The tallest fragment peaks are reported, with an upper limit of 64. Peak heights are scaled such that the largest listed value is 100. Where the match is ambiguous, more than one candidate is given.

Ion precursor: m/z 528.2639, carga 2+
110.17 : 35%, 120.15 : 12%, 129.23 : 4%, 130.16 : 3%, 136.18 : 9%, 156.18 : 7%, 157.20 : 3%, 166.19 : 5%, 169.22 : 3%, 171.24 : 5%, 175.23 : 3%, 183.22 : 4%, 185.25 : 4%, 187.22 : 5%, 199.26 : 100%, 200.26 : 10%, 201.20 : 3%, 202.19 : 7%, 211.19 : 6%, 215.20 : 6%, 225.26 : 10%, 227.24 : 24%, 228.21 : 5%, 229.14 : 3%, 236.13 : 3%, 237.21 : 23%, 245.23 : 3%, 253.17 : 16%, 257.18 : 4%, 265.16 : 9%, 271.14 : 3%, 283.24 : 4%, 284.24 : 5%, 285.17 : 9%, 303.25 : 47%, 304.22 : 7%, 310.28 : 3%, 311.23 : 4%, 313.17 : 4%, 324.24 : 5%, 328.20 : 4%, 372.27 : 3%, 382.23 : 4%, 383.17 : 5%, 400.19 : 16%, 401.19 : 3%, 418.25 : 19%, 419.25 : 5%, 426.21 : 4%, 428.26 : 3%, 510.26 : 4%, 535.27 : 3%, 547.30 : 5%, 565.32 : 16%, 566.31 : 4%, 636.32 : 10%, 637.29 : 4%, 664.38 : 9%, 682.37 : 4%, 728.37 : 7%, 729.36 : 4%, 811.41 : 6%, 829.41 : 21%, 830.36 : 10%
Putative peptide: LITYFDHF (prob. 0.99)
Theoretical neutral mass: 1054.5124 Da
Matched intensity: 60%
Cleavages seen: 6 of 7
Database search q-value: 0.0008
Protein: Hexamerin 70b (Hex70b, Q6J4Q1)
Residues: 458-465
Taxon: Apis mellifera
Precursor neutral mass: 1054.513 Da
Residues whose order the peaks leave open: none
Fragment ions: 199.26 a2, 303.25 y2, 110.17 imm H, 227.24 b2, 829.41 y6, 418.25 y3, 400.19 y3-H2O, 565.32 y4, 120.15 imm F, 830.36 y6 isotope, 285.17 y2-H2O, 136.18 imm Y, 728.37 y5, 811.41 y6-H2O, 166.19 y1, 547.30 y4-H2O, 419.25 y3 isotope, 566.31 y4 isotope, 328.20 b3, 729.36 y5 isotope, 310.28 b3-H2O

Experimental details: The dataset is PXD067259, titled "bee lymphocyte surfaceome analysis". The sample was prepared from Apis mellifera. Sample details: material: hemocytes; extract: cell-surface tryptic shaving peptides. Digestion enzyme: trypsin. Acquisition details: instrument Orbitrap Exploris 240, fragmentation HCD. MS2 resolution: low (0.5 m/z tolerance).